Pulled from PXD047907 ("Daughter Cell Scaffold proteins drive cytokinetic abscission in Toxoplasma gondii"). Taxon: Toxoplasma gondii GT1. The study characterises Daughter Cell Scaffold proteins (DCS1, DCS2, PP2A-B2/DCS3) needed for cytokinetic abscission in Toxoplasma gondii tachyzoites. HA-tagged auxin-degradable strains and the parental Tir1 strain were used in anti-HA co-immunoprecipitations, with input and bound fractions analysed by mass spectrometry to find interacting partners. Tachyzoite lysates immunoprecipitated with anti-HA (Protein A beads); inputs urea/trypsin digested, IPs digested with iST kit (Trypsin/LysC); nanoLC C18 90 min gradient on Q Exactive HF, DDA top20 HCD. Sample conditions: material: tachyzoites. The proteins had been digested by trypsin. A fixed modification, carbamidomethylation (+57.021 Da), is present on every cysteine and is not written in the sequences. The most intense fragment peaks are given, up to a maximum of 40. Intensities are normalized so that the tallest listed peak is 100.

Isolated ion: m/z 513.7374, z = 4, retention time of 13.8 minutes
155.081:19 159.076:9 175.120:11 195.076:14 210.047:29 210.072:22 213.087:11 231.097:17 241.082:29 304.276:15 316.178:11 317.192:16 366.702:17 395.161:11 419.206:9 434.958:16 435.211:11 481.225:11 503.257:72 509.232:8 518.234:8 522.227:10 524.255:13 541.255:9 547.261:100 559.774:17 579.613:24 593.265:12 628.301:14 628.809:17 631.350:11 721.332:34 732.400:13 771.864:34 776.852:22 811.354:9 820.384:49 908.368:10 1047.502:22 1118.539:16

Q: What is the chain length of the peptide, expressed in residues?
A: The peptide has 20 residues.

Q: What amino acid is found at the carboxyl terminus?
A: Arginine, symbol R.

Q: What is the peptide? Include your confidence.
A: EEGPPTGEHAGEETKGEAAR
ID confidence: very high, 99%
Competing matches: none

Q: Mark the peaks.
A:
  547.261 y16+++
  503.257 y5
  820.384 y16++
  771.864 y15++
  721.332 y14++
  241.082 b2-H2O
  579.613 y17+++
  1047.502 y10
  155.081 internal GP
  231.097 a2
  559.774 y11++
  366.702 y7++
  628.809 y12++ iso1
  1118.539 y11
  317.192 y3
  434.958 y17++++
  628.301 y12++
  524.255 y10++
  732.400 y7
  593.265 internal PTGEHA
  435.211 y17++++ iso1
  316.178 y6++
  481.225 y14+++
  631.350 y6
  175.120 y1
  395.161 b4-H2O
  522.227 internal PTGEH
  419.206 y12+++
  159.076 internal TG
  509.232 precursor-H2O++++